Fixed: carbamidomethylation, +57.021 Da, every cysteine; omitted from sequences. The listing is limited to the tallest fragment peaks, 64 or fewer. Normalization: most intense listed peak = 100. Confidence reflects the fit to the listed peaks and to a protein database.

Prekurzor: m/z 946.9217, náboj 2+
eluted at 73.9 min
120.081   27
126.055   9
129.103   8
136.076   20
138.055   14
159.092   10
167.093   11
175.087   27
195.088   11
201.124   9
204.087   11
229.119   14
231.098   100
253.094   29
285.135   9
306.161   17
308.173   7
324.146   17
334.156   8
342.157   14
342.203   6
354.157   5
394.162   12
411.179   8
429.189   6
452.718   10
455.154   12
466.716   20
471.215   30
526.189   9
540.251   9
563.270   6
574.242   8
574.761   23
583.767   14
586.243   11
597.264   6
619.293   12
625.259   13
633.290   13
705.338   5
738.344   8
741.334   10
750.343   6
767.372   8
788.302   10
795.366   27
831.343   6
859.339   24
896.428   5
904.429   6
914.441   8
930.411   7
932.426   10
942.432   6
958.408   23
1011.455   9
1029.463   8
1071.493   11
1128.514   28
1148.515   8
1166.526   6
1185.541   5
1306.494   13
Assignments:
m/z 231.098: y_2
m/z 394.162: y_3
m/z 334.156: b_2
m/z 471.215: b_3
m/z 586.243: b_4
m/z 788.302: b_6
m/z 859.339: b_7
m/z 958.408: b_8
m/z 1071.493: b_9
m/z 1128.514: b_10
m/z 633.290: b_11 2+
m/z 750.343: b_13 2+
m/z 741.334: b_13-H2O 2+
m/z 306.161: a_2
m/z 831.343: a_7
m/z 930.411: a_8
m/z 167.093: internal GH-CO
m/z 195.088: internal GH
m/z 253.094: internal HD
m/z 285.135: internal HF
m/z 308.173: internal LGH
m/z 324.146: internal WH
m/z 342.157: internal GHF
m/z 429.189: internal GHFS
m/z 455.154: internal HDSD
m/z 120.081: imm F
m/z 136.076: imm Y
m/z 159.092: imm W
What it could be:
1. FWHDSDAVLGHFSYPD - 99%
Mods: none
Chemical formula: C89H113N21O26
Precursor error: +6.5 ppm
Matched intensity: 57%
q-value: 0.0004
From protein: NADH dehydrogenase [ubiquinone] 1 beta subcomplex subunit 2, mitochondrial (Ndufb2, Q9CPU2)
Location: 73-88
Taxon: Mus musculus
Stretches of unproven order: F1-W2, S5-D6, F12-S13, P15-D16

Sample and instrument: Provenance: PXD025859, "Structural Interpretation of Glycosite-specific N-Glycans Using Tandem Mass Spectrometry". Sample details: organism: Mus musculus; material: brain; treatment: sialidase. Protein cleavage by trypsin. Which instrument and fragmentation? Orbitrap Fusion Lumos and HCD.